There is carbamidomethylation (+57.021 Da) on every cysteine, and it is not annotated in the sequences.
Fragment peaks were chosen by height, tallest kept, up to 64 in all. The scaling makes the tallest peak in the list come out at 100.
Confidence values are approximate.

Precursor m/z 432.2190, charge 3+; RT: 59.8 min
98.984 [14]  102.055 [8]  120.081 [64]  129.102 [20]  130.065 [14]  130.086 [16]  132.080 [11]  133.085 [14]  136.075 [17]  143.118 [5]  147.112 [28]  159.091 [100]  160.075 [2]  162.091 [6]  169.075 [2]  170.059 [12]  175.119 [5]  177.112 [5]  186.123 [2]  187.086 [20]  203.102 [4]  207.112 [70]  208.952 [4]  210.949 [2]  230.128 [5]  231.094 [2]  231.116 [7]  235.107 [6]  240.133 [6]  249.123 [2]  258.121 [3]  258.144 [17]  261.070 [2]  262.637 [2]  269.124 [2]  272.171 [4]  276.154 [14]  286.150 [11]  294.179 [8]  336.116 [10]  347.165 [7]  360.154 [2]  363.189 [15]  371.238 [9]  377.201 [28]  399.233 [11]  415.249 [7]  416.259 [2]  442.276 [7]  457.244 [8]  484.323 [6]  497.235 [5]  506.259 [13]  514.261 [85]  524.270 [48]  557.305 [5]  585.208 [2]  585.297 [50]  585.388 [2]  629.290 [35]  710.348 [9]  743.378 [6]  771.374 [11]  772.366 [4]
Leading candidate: REIDAWFTEK
Match probability: 99%
Not ruled out: nothing close
Formula: C59H87N15O18 | Calculated monoisotopic mass: 1293.6354 Da | Mass error: -0.1 ppm | Intensity explained: 63% | Bond coverage: 8 of 9 | Source protein: Zinc fingers and homeoboxes protein 1 (ZHX1, Q9UKY1) | Protein positions: 610-619 | Species: Homo sapiens | Precursor neutral mass: 1293.635 Da
Labelled peaks:
147.11,y1+
276.15,y2+
377.20,y3+
524.27,y4+
262.64,y4++
710.35,y5+
286.15,b2+
399.23,b3+
514.26,b4+
585.30,b5+
771.37,b6+
129.10,y1-H2O+
130.09,y1-NH3+
258.14,y2-H2O+
506.26,y4-H2O+
347.17,y5-NH3++
269.12,b2-NH3+
497.24,b4-NH3+
249.12,b4-NH3++
371.24,a3+
557.31,a5+
743.38,a6+
230.13,internal-AW-CO
258.12,internal-AW
102.06,imm E
120.08,imm F
159.09,imm W

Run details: Source organism: Homo sapiens. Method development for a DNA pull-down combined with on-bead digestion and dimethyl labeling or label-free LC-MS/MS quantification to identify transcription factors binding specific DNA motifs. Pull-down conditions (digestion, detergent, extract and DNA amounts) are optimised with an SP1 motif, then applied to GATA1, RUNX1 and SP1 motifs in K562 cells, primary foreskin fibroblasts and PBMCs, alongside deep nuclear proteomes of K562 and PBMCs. Sample conditions: strain: K562; treatment: none (nuclear proteome); extract: nuclear extract, FASP digest; method: label-free, SAX fractionation; fraction: SAX pH 3. Protease: trypsin. Fragment ions were generated by HCD.